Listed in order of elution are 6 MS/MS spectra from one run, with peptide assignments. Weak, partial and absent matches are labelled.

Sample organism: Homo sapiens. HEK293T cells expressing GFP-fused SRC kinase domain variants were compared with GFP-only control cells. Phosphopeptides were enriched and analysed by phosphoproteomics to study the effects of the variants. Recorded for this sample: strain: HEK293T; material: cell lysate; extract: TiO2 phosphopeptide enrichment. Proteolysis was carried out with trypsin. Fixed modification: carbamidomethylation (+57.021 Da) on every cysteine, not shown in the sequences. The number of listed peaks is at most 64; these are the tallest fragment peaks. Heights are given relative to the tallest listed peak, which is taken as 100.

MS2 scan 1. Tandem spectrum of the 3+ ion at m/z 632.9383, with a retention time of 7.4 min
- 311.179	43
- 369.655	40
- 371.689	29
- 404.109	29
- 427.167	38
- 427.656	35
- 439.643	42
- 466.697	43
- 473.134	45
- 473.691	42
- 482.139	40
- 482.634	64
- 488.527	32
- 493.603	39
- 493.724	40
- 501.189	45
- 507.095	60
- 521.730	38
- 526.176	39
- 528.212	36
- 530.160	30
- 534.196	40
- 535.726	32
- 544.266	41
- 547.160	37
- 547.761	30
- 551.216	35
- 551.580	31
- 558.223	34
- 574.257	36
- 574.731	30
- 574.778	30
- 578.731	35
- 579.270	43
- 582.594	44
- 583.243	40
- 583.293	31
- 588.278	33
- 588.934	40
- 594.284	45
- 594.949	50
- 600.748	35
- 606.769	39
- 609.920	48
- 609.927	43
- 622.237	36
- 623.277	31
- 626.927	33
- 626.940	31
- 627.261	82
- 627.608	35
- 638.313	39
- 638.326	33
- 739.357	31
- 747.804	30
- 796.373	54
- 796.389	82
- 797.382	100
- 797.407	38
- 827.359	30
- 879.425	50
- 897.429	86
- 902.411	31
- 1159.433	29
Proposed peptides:
* S[+79.9663]RTGSESSQTGTSTTSSR 0.20
* SRTGSES[+79.9663]SQTGTSTTSSR 0.15
* SRTGS[+79.9663]ESSQTGTSTTSSR 0.15
* SRTGSESS[+79.9663]QTGTSTTSSR 0.10
* anything else 0.40
Marked peaks under the best match:
- 311.179	43 = unknown
- 369.655	40 = unknown
- 371.689	29 = unknown
- 404.109	29 = unknown
- 427.167	38 = unknown
- 427.656	35 = b8-18^2
- 439.643	42 = unknown
- 466.697	43 = unknown
- 473.134	45 = unknown
- 473.691	42 = unknown
- 482.139	40 = unknown
- 482.634	64 = unknown
- 488.527	32 = unknown
- 493.603	39 = unknown
- 493.724	40 = unknown
- 501.189	45 = unknown
- 507.095	60 = unknown
- 521.730	38 = unknown
- 526.176	39 = unknown
- 528.212	36 = unknown
- 530.160	30 = unknown
- 534.196	40 = unknown
- 535.726	32 = unknown
- 544.266	41 = unknown
- 547.160	37 = unknown
- 547.761	30 = y11-18^2
- 551.216	35 = b10^2
- 551.580	31 = unknown
- 558.223	34 = unknown
- 574.257	36 = unknown
- 574.731	30 = unknown
- 574.778	30 = unknown
- 578.731	35 = unknown
- 579.270	43 = unknown
- 582.594	44 = unknown
- 583.243	40 = unknown
- 583.293	31 = unknown
- 588.278	33 = unknown
- 588.934	40 = unknown
- 594.284	45 = unknown
- 594.949	50 = unknown
- 600.748	35 = unknown
- 606.769	39 = unknown
- 609.920	48 = unknown
- 609.927	43 = unknown
- 622.237	36 = unknown
- 623.277	31 = unknown
- 626.927	33 = prec-18^3
- 626.940	31 = unknown
- 627.261	82 = prec-17^3
- 627.608	35 = unknown
- 638.313	39 = y6
- 638.326	33 = unknown
- 739.357	31 = y7
- 747.804	30 = unknown
- 796.373	54 = y8
- 796.389	82 = unknown
- 797.382	100 = unknown
- 797.407	38 = unknown
- 827.359	30 = unknown
- 879.425	50 = y9-18
- 897.429	86 = y9
- 902.411	31 = b9-98
- 1159.433	29 = unknown

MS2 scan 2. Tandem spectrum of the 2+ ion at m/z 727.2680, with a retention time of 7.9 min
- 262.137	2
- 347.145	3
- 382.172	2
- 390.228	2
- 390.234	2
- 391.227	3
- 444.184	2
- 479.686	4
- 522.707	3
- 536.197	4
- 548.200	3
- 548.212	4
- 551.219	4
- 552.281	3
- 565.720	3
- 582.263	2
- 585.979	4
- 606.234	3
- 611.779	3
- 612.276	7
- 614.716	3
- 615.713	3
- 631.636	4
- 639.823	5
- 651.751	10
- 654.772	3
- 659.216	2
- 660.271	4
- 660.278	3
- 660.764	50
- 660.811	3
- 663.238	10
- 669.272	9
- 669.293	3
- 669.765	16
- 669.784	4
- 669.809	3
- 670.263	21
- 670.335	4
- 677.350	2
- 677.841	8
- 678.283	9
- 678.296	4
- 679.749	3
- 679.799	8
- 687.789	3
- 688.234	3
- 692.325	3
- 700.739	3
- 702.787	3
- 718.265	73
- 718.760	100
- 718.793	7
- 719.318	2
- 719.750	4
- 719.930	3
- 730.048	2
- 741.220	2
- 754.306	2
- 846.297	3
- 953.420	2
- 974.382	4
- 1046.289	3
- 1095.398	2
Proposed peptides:
* QPSS[+79.9663]PY[+79.9663]EDKDK 0.50
* QPS[+79.9663]SPY[+79.9663]EDKDK 0.45
Marked peaks under the best match:
- 262.137	2 = y2
- 347.145	3 = unknown
- 382.172	2 = b4-98
- 390.228	2 = unknown
- 390.234	2 = y3
- 391.227	3 = unknown
- 444.184	2 = unknown
- 479.686	4 = unknown
- 522.707	3 = unknown
- 536.197	4 = unknown
- 548.200	3 = unknown
- 548.212	4 = unknown
- 551.219	4 = unknown
- 552.281	3 = unknown
- 565.720	3 = y9-98^2
- 582.263	2 = unknown
- 585.979	4 = unknown
- 606.234	3 = unknown
- 611.779	3 = unknown
- 612.276	7 = unknown
- 614.716	3 = y9^2
- 615.713	3 = unknown
- 631.636	4 = unknown
- 639.823	5 = unknown
- 651.751	10 = unknown
- 654.772	3 = unknown
- 659.216	2 = unknown
- 660.271	4 = unknown
- 660.278	3 = unknown
- 660.764	50 = unknown
- 660.811	3 = unknown
- 663.238	10 = y10^2
- 669.272	9 = unknown
- 669.293	3 = unknown
- 669.765	16 = unknown
- 669.784	4 = unknown
- 669.809	3 = unknown
- 670.263	21 = unknown
- 670.335	4 = unknown
- 677.350	2 = unknown
- 677.841	8 = unknown
- 678.283	9 = prec-98^2
- 678.296	4 = unknown
- 679.749	3 = unknown
- 679.799	8 = unknown
- 687.789	3 = unknown
- 688.234	3 = unknown
- 692.325	3 = unknown
- 700.739	3 = unknown
- 702.787	3 = unknown
- 718.265	73 = prec-18^2
- 718.760	100 = prec-17^2
- 718.793	7 = unknown
- 719.318	2 = unknown
- 719.750	4 = unknown
- 719.930	3 = unknown
- 730.048	2 = unknown
- 741.220	2 = unknown
- 754.306	2 = unknown
- 846.297	3 = unknown
- 953.420	2 = unknown
- 974.382	4 = y7
- 1046.289	3 = b8-18
- 1095.398	2 = unknown

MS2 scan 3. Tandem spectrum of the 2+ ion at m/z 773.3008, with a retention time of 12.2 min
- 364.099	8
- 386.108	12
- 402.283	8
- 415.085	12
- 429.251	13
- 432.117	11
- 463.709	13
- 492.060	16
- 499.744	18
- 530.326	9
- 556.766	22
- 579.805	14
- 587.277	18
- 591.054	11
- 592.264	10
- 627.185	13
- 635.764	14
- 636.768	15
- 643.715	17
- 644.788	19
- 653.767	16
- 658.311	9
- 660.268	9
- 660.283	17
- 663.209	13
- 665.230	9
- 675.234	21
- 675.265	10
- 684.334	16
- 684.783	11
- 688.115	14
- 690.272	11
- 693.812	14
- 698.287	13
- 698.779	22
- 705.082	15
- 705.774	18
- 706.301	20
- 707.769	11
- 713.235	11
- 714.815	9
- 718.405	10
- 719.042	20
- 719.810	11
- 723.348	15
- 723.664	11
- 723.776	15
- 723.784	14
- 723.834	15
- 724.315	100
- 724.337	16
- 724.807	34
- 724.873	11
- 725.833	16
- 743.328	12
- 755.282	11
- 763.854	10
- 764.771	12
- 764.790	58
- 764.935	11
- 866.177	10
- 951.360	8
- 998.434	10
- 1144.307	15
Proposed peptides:
* CDSS[+79.9663]PDSAEDVRK 0.45
* CDSSPDS[+79.9663]AEDVRK 0.25
* CDS[+79.9663]SPDSAEDVRK 0.15
Marked peaks under the best match:
- 364.099	8 = unknown
- 386.108	12 = unknown
- 402.283	8 = y3
- 415.085	12 = unknown
- 429.251	13 = unknown
- 432.117	11 = b4-98
- 463.709	13 = unknown
- 492.060	16 = unknown
- 499.744	18 = y9-18^2
- 530.326	9 = unknown
- 556.766	22 = unknown
- 579.805	14 = unknown
- 587.277	18 = unknown
- 591.054	11 = unknown
- 592.264	10 = y10^2
- 627.185	13 = unknown
- 635.764	14 = y11^2
- 636.768	15 = unknown
- 643.715	17 = unknown
- 644.788	19 = unknown
- 653.767	16 = unknown
- 658.311	9 = unknown
- 660.268	9 = unknown
- 660.283	17 = unknown
- 663.209	13 = unknown
- 665.230	9 = unknown
- 675.234	21 = unknown
- 675.265	10 = unknown
- 684.334	16 = unknown
- 684.783	11 = unknown
- 688.115	14 = unknown
- 690.272	11 = unknown
- 693.812	14 = unknown
- 698.287	13 = unknown
- 698.779	22 = unknown
- 705.082	15 = unknown
- 705.774	18 = unknown
- 706.301	20 = unknown
- 707.769	11 = unknown
- 713.235	11 = unknown
- 714.815	9 = unknown
- 718.405	10 = unknown
- 719.042	20 = unknown
- 719.810	11 = unknown
- 723.348	15 = unknown
- 723.664	11 = unknown
- 723.776	15 = unknown
- 723.784	14 = unknown
- 723.834	15 = unknown
- 724.315	100 = prec-98^2
- 724.337	16 = unknown
- 724.807	34 = unknown
- 724.873	11 = unknown
- 725.833	16 = unknown
- 743.328	12 = unknown
- 755.282	11 = unknown
- 763.854	10 = unknown
- 764.771	12 = unknown
- 764.790	58 = prec-17^2
- 764.935	11 = unknown
- 866.177	10 = unknown
- 951.360	8 = unknown
- 998.434	10 = unknown
- 1144.307	15 = b10

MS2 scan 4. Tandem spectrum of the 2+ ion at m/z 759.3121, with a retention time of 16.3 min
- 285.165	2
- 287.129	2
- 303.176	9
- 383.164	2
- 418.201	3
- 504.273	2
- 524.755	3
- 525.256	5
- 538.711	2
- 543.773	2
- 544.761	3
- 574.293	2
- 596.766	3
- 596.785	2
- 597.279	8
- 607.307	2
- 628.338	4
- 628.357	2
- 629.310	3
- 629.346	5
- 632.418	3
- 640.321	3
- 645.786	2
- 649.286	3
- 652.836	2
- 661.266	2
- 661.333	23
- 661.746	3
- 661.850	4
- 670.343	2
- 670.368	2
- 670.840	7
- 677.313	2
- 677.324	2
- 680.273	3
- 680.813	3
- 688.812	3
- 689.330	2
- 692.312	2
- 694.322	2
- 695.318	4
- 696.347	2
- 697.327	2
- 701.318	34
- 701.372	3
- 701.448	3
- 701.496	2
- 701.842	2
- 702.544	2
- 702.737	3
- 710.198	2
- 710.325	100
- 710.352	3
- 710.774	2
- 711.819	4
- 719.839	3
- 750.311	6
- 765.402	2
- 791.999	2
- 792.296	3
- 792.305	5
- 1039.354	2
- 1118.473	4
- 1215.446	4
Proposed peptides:
* ASS[+79.9663]SGPRS[+79.9663]PLDQR 0.75
* ASSS[+79.9663]GPRS[+79.9663]PLDQR 0.15
* AS[+79.9663]SSGPRS[+79.9663]PLDQR 0.10
Marked peaks under the best match:
- 285.165	2 = y2-18
- 287.129	2 = unknown
- 303.176	9 = y2
- 383.164	2 = unknown
- 418.201	3 = y3
- 504.273	2 = y9-98^2
- 524.755	3 = y8^2
- 525.256	5 = unknown
- 538.711	2 = unknown
- 543.773	2 = unknown
- 544.761	3 = unknown
- 574.293	2 = unknown
- 596.766	3 = unknown
- 596.785	2 = y10^2
- 597.279	8 = unknown
- 607.307	2 = unknown
- 628.338	4 = y5
- 628.357	2 = unknown
- 629.310	3 = unknown
- 629.346	5 = unknown
- 632.418	3 = unknown
- 640.321	3 = unknown
- 645.786	2 = unknown
- 649.286	3 = unknown
- 652.836	2 = unknown
- 661.266	2 = unknown
- 661.333	23 = unknown
- 661.746	3 = unknown
- 661.850	4 = unknown
- 670.343	2 = unknown
- 670.368	2 = unknown
- 670.840	7 = unknown
- 677.313	2 = unknown
- 677.324	2 = unknown
- 680.273	3 = y11^2
- 680.813	3 = unknown
- 688.812	3 = unknown
- 689.330	2 = unknown
- 692.312	2 = unknown
- 694.322	2 = unknown
- 695.318	4 = unknown
- 696.347	2 = unknown
- 697.327	2 = unknown
- 701.318	34 = unknown
- 701.372	3 = unknown
- 701.448	3 = unknown
- 701.496	2 = unknown
- 701.842	2 = unknown
- 702.544	2 = unknown
- 702.737	3 = unknown
- 710.198	2 = unknown
- 710.325	100 = prec-98^2
- 710.352	3 = unknown
- 710.774	2 = unknown
- 711.819	4 = unknown
- 719.839	3 = unknown
- 750.311	6 = prec-18^2
- 765.402	2 = unknown
- 791.999	2 = unknown
- 792.296	3 = unknown
- 792.305	5 = b8-98
- 1039.354	2 = unknown
- 1118.473	4 = unknown
- 1215.446	4 = b11

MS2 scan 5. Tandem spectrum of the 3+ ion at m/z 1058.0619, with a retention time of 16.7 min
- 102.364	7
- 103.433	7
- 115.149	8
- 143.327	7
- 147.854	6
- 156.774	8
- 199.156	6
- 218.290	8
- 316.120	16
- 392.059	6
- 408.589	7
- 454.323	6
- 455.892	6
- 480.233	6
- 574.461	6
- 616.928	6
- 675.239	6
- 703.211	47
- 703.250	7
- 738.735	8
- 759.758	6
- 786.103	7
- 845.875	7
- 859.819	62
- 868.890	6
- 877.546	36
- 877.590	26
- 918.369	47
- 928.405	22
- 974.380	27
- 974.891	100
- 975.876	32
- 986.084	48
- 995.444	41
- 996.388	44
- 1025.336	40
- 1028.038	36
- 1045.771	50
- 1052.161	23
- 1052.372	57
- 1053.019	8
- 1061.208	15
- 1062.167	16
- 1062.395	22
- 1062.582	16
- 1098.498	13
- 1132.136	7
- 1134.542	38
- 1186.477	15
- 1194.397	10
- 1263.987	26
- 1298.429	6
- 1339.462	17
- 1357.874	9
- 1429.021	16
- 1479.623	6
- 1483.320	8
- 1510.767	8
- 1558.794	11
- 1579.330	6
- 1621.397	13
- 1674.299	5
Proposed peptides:
* SGGNSY[+79.9663]GSGGASYNPGSHGGY[+79.9663]GGGSGGGSSYQGK 0.30
* SGGNSY[+79.9663]GSGGASYNPGSHGGYGGGSGGGSSY[+79.9663]QGK 0.20
* anything else 0.50
Marked peaks under the best match:
- 102.364	7 = unknown
- 103.433	7 = unknown
- 115.149	8 = unknown
- 143.327	7 = unknown
- 147.854	6 = unknown
- 156.774	8 = unknown
- 199.156	6 = unknown
- 218.290	8 = unknown
- 316.120	16 = b4
- 392.059	6 = unknown
- 408.589	7 = unknown
- 454.323	6 = unknown
- 455.892	6 = unknown
- 480.233	6 = unknown
- 574.461	6 = unknown
- 616.928	6 = unknown
- 675.239	6 = unknown
- 703.211	47 = b7
- 703.250	7 = unknown
- 738.735	8 = unknown
- 759.758	6 = unknown
- 786.103	7 = unknown
- 845.875	7 = unknown
- 859.819	62 = y19-18^2
- 868.890	6 = unknown
- 877.546	36 = unknown
- 877.590	26 = unknown
- 918.369	47 = unknown
- 928.405	22 = unknown
- 974.380	27 = y21^2
- 974.891	100 = unknown
- 975.876	32 = unknown
- 986.084	48 = unknown
- 995.444	41 = unknown
- 996.388	44 = unknown
- 1025.336	40 = unknown
- 1028.038	36 = unknown
- 1045.771	50 = unknown
- 1052.161	23 = unknown
- 1052.372	57 = prec-17^3
- 1053.019	8 = unknown
- 1061.208	15 = unknown
- 1062.167	16 = unknown
- 1062.395	22 = unknown
- 1062.582	16 = unknown
- 1098.498	13 = y13
- 1132.136	7 = unknown
- 1134.542	38 = unknown
- 1186.477	15 = unknown
- 1194.397	10 = unknown
- 1263.987	26 = y28^2
- 1298.429	6 = unknown
- 1339.462	17 = b14
- 1357.874	9 = unknown
- 1429.021	16 = y30^2
- 1479.623	6 = unknown
- 1483.320	8 = unknown
- 1510.767	8 = unknown
- 1558.794	11 = unknown
- 1579.330	6 = unknown
- 1621.397	13 = unknown
- 1674.299	5 = unknown

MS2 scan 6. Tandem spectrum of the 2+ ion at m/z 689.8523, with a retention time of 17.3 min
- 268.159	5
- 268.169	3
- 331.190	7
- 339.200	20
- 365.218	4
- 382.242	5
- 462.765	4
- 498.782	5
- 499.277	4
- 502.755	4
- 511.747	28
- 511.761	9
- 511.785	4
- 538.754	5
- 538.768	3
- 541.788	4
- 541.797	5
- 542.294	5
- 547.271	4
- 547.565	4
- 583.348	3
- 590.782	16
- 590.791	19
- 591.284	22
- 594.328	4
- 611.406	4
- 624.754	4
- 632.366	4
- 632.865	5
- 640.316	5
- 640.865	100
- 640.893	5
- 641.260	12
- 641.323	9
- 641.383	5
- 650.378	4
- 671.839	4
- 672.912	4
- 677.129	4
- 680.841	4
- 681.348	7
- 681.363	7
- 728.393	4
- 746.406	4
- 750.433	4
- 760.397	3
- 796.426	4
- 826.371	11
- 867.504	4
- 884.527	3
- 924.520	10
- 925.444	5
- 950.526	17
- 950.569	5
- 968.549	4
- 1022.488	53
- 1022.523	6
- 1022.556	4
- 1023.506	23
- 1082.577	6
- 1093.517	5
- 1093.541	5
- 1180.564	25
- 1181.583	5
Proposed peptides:
* VVSAPVGKETPS[+79.9663]K 0.85
* VVSAPVGKET[+79.9663]PSK 0.15
Theoretical neutral mass: 1377.6905 Da
Marked peaks under the best match:
- 268.159	5 = unknown
- 268.169	3 = b3-18
- 331.190	7 = unknown
- 339.200	20 = b4-18
- 365.218	4 = unknown
- 382.242	5 = unknown
- 462.765	4 = y9-98^2
- 498.782	5 = unknown
- 499.277	4 = unknown
- 502.755	4 = unknown
- 511.747	28 = y9^2
- 511.761	9 = unknown
- 511.785	4 = unknown
- 538.754	5 = y10-17^2
- 538.768	3 = unknown
- 541.788	4 = unknown
- 541.797	5 = y11-98^2
- 542.294	5 = y11-98^2 iso1
- 547.271	4 = y10^2
- 547.565	4 = unknown
- 583.348	3 = unknown
- 590.782	16 = y11^2
- 590.791	19 = unknown
- 591.284	22 = y11^2 iso1
- 594.328	4 = unknown
- 611.406	4 = unknown
- 624.754	4 = unknown
- 632.366	4 = unknown
- 632.865	5 = unknown
- 640.316	5 = y12^2
- 640.865	100 = prec-98^2
- 640.893	5 = unknown
- 641.260	12 = y5
- 641.323	9 = unknown
- 641.383	5 = unknown
- 650.378	4 = unknown
- 671.839	4 = unknown
- 672.912	4 = unknown
- 677.129	4 = unknown
- 680.841	4 = prec-18^2
- 681.348	7 = prec-17^2
- 681.363	7 = unknown
- 728.393	4 = y7-98
- 746.406	4 = unknown
- 750.433	4 = unknown
- 760.397	3 = unknown
- 796.426	4 = unknown
- 826.371	11 = y7
- 867.504	4 = b9
- 884.527	3 = unknown
- 924.520	10 = y9-98
- 925.444	5 = y8
- 950.526	17 = b10-18
- 950.569	5 = unknown
- 968.549	4 = b10
- 1022.488	53 = y9
- 1022.523	6 = unknown
- 1022.556	4 = unknown
- 1023.506	23 = unknown
- 1082.577	6 = y11-98
- 1093.517	5 = unknown
- 1093.541	5 = y10
- 1180.564	25 = y11
- 1181.583	5 = unknown